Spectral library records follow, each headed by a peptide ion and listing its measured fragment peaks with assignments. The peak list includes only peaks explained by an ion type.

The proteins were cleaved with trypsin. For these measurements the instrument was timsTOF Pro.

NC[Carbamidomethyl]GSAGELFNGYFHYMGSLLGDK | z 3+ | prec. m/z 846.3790
275.077 [16] b2; 472.163 [10] b5-H2O; 736.015 [5] y20(3+); 744.358 [5] y13(2+); 983.487 [6] y9; 1601.740 [16] y14; 1748.816 [17] y15; 1861.891 [18] y16; 1990.933 [12] y17; 2047.956 [63] y18;
2118.990 [52] y19; 2206.026 [36] y20; 2263.042 [100] y21; 2537.117 [92] precursor
Probability: 0.99

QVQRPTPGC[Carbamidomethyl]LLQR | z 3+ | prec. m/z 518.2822
416.262 [58] y3; 529.347 [32] y4; 590.816 [74] y10-NH3(2+); 663.358 [100] y11(2+); 689.376 [56] y5; 693.366 [53] b6-NH3; 746.399 [72] y6; 843.449 [87] y7; 847.436 [47] b8-NH3; 1024.502 [23] b9;
1041.544 [53] y9
Probability: 0.99